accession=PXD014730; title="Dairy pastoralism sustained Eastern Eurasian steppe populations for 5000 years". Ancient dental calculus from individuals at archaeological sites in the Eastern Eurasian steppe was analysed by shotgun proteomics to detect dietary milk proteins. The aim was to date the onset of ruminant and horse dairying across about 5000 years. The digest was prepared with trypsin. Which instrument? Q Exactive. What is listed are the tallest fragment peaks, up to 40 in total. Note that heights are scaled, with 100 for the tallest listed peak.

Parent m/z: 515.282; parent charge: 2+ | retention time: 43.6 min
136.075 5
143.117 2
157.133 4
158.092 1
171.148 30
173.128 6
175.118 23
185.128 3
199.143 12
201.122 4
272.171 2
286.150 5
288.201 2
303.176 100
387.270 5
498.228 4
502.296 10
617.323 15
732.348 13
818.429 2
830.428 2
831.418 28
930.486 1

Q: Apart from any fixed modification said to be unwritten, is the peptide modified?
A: Yes, record deamidation on N4 and deamidation on N5.

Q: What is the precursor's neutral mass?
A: 1028.549 Da, obtained as 2 × (m/z − 1.00728).

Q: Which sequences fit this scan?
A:
#1 VVVN(+0.98)N(+0.98)DVLR [almost certain, 99%]

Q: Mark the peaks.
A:
m/z 158.092: y1-NH3
m/z 171.148: a2
m/z 175.118: y1
m/z 199.143: b2
m/z 288.201: y2
m/z 387.270: y3
m/z 502.296: y4
m/z 617.323: y5
m/z 732.348: y6
m/z 831.418: y7
m/z 930.486: y8

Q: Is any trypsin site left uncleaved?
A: No site was missed.